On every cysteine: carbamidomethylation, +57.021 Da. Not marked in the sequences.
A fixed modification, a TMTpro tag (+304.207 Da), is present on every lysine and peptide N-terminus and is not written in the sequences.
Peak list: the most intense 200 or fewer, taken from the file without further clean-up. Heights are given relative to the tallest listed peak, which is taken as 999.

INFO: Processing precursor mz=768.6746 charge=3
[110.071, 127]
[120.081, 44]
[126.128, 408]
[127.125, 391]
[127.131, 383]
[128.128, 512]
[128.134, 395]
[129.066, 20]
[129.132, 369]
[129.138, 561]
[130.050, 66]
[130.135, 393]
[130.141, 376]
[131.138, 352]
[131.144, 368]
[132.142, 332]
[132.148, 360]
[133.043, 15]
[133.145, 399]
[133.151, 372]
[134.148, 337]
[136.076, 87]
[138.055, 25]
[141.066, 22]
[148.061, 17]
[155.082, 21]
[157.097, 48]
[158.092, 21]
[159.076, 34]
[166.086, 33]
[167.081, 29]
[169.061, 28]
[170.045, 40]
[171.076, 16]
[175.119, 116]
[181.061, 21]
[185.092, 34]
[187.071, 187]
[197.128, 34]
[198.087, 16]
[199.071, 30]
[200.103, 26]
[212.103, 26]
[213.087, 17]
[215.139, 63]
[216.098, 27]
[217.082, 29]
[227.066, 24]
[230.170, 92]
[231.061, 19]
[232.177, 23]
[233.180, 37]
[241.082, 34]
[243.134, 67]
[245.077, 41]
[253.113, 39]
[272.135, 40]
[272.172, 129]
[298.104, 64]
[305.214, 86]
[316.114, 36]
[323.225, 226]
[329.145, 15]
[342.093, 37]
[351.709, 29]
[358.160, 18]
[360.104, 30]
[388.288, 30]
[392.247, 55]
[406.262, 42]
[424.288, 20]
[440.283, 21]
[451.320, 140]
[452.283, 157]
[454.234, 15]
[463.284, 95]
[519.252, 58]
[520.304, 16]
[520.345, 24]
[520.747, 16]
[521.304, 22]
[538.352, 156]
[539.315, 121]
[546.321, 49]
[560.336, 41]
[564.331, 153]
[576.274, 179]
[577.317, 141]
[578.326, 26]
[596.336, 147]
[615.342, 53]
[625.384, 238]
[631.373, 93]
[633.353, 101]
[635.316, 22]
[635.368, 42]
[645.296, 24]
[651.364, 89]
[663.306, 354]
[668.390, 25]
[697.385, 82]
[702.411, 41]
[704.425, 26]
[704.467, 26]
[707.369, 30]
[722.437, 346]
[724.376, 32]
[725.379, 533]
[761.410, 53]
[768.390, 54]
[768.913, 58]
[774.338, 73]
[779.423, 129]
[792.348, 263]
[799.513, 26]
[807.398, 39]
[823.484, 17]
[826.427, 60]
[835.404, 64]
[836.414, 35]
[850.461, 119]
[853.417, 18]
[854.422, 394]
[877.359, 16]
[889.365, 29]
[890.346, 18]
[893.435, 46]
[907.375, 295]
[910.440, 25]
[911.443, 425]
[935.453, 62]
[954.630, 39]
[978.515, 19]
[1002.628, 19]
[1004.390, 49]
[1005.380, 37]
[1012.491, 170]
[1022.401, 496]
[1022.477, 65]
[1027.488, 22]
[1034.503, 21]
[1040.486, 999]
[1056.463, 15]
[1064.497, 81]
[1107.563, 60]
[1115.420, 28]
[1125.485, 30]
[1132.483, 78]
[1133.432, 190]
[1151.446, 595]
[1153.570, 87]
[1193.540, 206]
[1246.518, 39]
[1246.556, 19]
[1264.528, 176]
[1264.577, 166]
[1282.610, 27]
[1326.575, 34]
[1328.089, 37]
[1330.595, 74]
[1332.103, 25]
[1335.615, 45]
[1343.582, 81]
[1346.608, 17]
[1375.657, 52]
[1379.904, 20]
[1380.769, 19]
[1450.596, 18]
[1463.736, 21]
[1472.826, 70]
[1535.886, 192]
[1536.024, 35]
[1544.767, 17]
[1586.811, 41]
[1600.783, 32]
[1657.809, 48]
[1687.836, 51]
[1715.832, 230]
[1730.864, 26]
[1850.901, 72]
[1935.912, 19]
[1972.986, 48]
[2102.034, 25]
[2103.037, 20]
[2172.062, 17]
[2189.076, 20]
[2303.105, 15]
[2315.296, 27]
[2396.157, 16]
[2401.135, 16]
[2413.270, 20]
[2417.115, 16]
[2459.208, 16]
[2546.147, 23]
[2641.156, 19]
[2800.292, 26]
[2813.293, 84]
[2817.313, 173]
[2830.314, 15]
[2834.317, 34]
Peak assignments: 175.119 is y1+, 519.252 is y4+, 576.274 is y5+, 663.306 is y6+, 792.348 is y7+, 907.375 is y8+, 1022.401 is y9+, 1151.446 is y10+, 1264.528 is y11+, 1450.596 is y13+, 452.283 is b1+, 539.315 is b2+, 596.336 is b3+, 725.379 is b4+, 854.422 is b5+, 911.443 is b6+, 1040.486 is b7+, 1153.570 is b8+, 1282.610 is b9+, 158.092 is y1-NH3+, 272.135 is y2-NH3+, 645.296 is y6-H2O+, 774.338 is y7-H2O+, 889.365 is y8-H2O+, 890.346 is y8-NH3+, 1004.390 is y9-H2O+, 1005.380 is y9-NH3+, 1133.432 is y10-H2O+, 1246.518 is y11-H2O+, 521.304 is b2-H2O+, 707.369 is b4-H2O+, 893.435 is b6-H2O+, 1022.477 is b7-H2O+, 424.288 is a1+, 697.385 is a4+, 826.427 is a5+, 1012.491 is a7+, 141.066 is int(GT-H2O), 159.076 is int(GT), 169.061 is int(GE-H2O), 187.071 is int(GE), 199.071 is int(ES-H2O), 215.139 is int(EI-CO), 217.082 is int(ES), 227.066 is int(ED-H2O), 231.061 is int(DD), 243.134 is int(EI), 245.077 is int(ED), 298.104 is int(GEE-H2O), 316.114 is int(GEE), 342.093 is int(EDD-H2O), 358.160 is int(IED), 360.104 is int(EDD), 120.081 is immonium F, 305.214 is tag ion, 126.128 is reporter, 127.125 is reporter, 127.131 is reporter, 128.128 is reporter, 128.134 is reporter, 129.132 is reporter, 129.138 is reporter, 130.135 is reporter, 130.141 is reporter, 131.138 is reporter, 131.144 is reporter, 132.142 is reporter, 132.148 is reporter, 133.145 is reporter, 133.151 is reporter, 134.148 is reporter
ID: FSGEEGEIEDDESGTENR, 0.99
Mods: only the fixed ones | Formula: C87[13C]7H143N23[15N]2O42 | Theoretical neutral mass: 2302.9998 Da | Error: +0.9 ppm | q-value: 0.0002 | Observed mass: 2303.002 Da | Residues whose order the peaks leave open: T15-N17

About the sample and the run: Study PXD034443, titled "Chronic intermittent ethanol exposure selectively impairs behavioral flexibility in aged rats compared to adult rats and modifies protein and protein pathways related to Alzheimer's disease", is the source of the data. Sample source (organism): Rattus norvegicus. Sample conditions: material: hippocampus; time: young adult (8 weeks old at start); tmt mix: ethanol gavage and water gavage rats; fraction: 22. The digestion used trypsin. Spectra from Q Exactive HF.